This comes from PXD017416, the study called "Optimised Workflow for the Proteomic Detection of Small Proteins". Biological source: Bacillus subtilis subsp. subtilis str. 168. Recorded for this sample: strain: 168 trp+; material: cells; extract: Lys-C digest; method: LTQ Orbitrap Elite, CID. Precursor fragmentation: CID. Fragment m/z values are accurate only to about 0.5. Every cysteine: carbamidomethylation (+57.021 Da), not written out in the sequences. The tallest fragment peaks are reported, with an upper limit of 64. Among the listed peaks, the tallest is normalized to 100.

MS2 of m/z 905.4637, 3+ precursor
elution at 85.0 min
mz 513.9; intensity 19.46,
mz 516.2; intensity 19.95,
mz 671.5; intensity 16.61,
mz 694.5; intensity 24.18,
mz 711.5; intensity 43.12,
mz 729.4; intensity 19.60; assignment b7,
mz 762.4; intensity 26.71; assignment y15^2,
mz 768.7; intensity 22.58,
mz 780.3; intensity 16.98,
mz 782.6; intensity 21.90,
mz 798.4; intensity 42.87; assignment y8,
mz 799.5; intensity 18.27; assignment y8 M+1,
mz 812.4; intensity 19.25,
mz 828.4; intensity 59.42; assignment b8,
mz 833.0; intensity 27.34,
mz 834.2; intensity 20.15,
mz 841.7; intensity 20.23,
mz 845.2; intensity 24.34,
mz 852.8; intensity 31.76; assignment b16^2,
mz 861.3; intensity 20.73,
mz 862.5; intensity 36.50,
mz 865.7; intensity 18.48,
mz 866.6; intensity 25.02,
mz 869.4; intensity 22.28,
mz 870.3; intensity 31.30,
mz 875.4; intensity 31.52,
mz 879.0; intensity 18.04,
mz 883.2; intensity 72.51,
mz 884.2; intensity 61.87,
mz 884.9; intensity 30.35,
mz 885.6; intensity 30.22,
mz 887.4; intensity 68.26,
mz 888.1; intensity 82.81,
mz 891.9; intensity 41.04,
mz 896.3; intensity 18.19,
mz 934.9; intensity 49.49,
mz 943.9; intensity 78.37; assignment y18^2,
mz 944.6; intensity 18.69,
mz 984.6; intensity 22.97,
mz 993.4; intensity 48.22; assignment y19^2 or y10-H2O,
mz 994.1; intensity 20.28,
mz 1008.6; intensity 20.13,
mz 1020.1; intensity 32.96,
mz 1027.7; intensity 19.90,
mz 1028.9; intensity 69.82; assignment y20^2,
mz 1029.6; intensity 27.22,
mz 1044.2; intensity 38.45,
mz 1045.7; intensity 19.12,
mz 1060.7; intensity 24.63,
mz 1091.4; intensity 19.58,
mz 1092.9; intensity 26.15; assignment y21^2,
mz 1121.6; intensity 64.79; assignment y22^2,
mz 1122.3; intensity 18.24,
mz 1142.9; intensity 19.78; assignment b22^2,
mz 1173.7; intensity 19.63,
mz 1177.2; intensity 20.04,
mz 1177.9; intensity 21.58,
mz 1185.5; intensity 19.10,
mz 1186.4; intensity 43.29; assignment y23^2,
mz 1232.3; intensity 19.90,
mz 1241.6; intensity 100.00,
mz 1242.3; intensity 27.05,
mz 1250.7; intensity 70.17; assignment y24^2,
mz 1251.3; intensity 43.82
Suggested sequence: TLEEGQAVSFEIVEGNRGPQAANVAK (prob. 90%)
Calculated mass: 2713.3671 Da; Precursor error: +0.8 ppm; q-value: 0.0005; Protein match: Cold shock protein B (cspB, A0A165G3L6); Taxon: Bacillus subtilis